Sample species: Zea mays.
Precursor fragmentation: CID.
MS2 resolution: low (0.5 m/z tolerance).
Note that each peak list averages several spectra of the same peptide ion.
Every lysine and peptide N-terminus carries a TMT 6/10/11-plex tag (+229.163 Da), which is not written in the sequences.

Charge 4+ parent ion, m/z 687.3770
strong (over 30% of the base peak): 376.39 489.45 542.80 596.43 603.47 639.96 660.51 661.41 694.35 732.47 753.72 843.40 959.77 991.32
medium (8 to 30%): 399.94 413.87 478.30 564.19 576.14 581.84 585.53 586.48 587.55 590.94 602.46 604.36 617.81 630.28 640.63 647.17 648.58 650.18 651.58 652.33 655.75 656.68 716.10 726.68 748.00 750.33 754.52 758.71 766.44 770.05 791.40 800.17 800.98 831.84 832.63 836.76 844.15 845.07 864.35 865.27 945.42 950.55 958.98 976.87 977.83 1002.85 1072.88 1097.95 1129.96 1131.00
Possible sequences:
#1 RGHVFEEM(ox)QRPGTPLYNIK (99%)
Mods: oxidation on M8; Molecular formula: C117[13C]8H198N32[15N]2O33S; Calculated mass: 2745.4790 Da
Fragment matches:
753.72 → b17+++
376.39 → y1
661.41 → b15+++ or b4-H2O
991.32 → b15++
603.47 → y3
694.35 → y10++
489.45 → y2
542.80 → b7++
478.30 → b6++
604.36 → y3 13C
766.44 → y4
1129.96 → b17++
758.71 → y11++ or b10++
1072.88 → b16++
413.87 → b5++
586.48 → y3-NH3